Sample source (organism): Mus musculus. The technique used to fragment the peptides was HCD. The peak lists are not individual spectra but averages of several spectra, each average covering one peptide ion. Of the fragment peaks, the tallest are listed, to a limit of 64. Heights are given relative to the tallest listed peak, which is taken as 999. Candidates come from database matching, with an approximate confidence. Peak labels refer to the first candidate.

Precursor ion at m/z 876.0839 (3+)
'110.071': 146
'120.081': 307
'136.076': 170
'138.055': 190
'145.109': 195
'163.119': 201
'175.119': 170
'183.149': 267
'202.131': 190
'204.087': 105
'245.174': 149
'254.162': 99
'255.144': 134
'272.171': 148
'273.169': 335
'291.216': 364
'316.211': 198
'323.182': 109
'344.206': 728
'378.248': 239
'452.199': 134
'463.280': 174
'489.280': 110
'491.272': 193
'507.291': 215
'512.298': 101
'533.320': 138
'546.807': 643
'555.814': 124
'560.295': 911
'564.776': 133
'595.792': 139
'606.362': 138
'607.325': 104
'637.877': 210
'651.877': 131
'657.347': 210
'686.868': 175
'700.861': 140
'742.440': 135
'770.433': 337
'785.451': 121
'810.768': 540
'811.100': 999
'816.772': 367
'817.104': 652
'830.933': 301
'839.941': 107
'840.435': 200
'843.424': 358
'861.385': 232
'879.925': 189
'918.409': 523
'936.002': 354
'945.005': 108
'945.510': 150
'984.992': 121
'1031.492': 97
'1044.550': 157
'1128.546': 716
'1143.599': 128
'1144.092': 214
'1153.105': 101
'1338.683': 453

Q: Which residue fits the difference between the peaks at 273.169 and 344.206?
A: The gap equals 71.037 and corresponds to alanine (A), which has a residue mass of 71.037.

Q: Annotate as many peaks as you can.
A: y(1) +R = 175.119, y(2) +P = 272.171, y(8) = 861.385, y(9) +G = 918.409, y(10) +I = 1031.492, y(11) +P = 1128.546, y(11) 2+ = 564.776, y(13) +PL = 1338.683, y(16) 2+ +PRS[+79.9663] = 879.925, y(18) 2+ +PI = 984.992, b(1) +[+144.1021]-G = 202.131, b(2) +A = 273.169, b(3) +A = 344.206, b(4) +F = 491.272, y(2)-H2O = 254.162, y(2)-NH3 = 255.144, y(16)-H3PO4 2+ = 830.933, y(18)-H3PO4 2+ = 936.002, b(5)-H3PO4 = 560.295, b(6)-H3PO4 = 657.347, b(7)-H3PO4 = 770.433, b(9)-H3PO4 2+ = 512.298, b(10)-H3PO4 2+ = 595.792, b(12)-H3PO4 2+ = 700.861, a(2) = 245.174, a(3) = 316.211, a(4) = 463.280, parent-H3PO4 3+ = 843.424, imm F = 120.081, cleaved tag = 145.109

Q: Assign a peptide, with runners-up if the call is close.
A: {"[+144.1021]-GAAFS[+79.9663]PIPRS[+79.9663]PLPIGPSSC[+57.0215]ASPR": "99%"}